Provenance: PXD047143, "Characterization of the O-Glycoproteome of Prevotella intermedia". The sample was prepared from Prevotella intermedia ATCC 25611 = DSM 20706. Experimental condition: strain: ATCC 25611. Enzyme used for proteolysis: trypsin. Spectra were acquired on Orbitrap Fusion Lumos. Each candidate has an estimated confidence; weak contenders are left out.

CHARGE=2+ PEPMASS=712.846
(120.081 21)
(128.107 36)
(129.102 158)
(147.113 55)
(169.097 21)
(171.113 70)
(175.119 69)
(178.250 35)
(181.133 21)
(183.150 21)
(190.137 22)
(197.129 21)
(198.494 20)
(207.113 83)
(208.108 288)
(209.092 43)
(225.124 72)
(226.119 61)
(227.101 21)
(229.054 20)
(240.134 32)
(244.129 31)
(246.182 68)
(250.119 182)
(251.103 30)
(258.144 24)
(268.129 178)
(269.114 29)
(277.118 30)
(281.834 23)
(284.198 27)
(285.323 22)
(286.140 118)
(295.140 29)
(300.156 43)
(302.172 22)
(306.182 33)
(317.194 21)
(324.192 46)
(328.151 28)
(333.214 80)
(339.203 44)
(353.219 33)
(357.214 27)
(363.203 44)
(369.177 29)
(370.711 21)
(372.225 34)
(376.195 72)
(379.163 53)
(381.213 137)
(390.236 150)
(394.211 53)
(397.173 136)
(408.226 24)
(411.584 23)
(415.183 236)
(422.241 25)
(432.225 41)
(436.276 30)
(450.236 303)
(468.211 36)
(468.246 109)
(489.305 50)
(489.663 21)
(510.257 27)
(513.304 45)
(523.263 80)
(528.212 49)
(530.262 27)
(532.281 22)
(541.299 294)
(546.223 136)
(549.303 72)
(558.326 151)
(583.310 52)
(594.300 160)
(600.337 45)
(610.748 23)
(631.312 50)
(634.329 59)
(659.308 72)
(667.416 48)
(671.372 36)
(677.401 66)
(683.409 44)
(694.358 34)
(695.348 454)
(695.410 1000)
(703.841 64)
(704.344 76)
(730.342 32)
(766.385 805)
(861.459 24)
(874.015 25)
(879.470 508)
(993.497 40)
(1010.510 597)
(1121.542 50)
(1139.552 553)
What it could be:
#1 [Acetyl]-DKEMLATAFSNR (85%)
PTMs: acetylation on the N-terminus; Share of listed intensity explained: 49%; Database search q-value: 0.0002; Neutral mass: 1423.677 Da; Residues whose order the peaks leave open: S10-N11
Fragment ions: 120.081 = imm F | 175.119 = y1 | 226.119 = internal ATA-18 | 244.129 = internal ATA | 258.144 = a2 | 268.129 = b2-18 | 269.114 = b2-17 | 286.140 = b2 | 357.214 = internal LATA | 376.195 = y3 | 397.173 = b3-18 | 415.183 = b3 | 523.263 = y4 | 528.212 = b4-18 | 546.223 = b4 | 594.300 = y5 | 631.312 = a5 | 634.329 = y11(2+) | 659.308 = b5 | 695.348 = y6 | 703.841 = precursor-18(2+) | 704.344 = precursor-18(2+) M+1 | 730.342 = b6 | 766.385 = y7 | 861.459 = y8-18 | 879.470 = y8 | 1010.510 = y9 | 1121.542 = y10-18 | 1139.552 = y10